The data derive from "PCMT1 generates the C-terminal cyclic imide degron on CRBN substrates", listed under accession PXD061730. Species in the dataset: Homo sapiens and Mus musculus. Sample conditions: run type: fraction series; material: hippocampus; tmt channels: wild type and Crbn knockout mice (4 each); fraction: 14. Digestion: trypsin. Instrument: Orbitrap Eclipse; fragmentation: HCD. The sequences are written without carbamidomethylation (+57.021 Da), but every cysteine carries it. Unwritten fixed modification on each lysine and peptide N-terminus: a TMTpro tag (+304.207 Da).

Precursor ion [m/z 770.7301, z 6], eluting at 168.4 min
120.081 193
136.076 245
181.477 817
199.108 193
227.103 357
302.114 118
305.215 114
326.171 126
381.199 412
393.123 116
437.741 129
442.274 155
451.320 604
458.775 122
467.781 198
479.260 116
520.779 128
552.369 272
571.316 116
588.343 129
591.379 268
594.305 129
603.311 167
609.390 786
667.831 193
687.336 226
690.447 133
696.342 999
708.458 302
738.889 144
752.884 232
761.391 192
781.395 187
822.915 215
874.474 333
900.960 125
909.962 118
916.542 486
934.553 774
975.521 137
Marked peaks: [(451.320, "y1"), (552.369, "y2"), (609.390, "y3"), (708.458, "y4"), (934.553, "y6"), (467.781, "y6(2+)"), (442.274, "b1"), (571.316, "b2"), (761.391, "b3"), (381.199, "b3(2+)"), (874.474, "b4"), (437.741, "b4(2+)"), (975.521, "b5"), (603.311, "b7(2+)"), (667.831, "b8(2+)"), (696.342, "b9(2+)"), (752.884, "b10(2+)"), (781.395, "b11(2+)"), (909.962, "b14(2+)"), (591.379, "y3-H2O"), (690.447, "y4-H2O"), (916.542, "y6-H2O"), (458.775, "y6-H2O(2+)"), (479.260, "b5-H2O(2+)"), (594.305, "b7-H2O(2+)"), (687.336, "b9-H2O(2+)"), (822.915, "b12-H2O(2+)"), (900.960, "b14-H2O(2+)"), (199.108, "PE-CO internal"), (227.103, "PE internal"), (326.171, "PEV internal"), (120.081, "immonium F"), (136.076, "immonium Y"), (305.215, "cleaved tag")]
Sequence: HEW[+3.9949]ITTEEGIGTVGISNFAQEALGDVVYCSLPEVGTK, probability 0.40
Precursor neutral mass: 4618.337 Da